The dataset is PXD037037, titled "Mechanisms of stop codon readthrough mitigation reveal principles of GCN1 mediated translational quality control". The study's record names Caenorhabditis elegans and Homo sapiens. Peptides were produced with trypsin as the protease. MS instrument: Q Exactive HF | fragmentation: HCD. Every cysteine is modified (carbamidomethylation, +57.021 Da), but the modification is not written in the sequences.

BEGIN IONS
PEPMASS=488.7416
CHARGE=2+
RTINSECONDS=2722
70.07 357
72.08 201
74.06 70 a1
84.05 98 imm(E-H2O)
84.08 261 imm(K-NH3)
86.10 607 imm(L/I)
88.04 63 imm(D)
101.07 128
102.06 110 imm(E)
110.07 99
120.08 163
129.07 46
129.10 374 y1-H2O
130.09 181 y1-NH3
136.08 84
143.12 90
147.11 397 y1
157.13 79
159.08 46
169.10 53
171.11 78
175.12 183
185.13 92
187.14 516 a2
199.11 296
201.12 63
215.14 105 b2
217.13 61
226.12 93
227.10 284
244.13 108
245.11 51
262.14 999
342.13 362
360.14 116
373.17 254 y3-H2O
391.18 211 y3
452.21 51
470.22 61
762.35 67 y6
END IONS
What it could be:
1. TIAWNDEK [likely, 65%]
2. TIAWNEDK [long shot, 20%]
Precursor neutral mass: 975.469 Da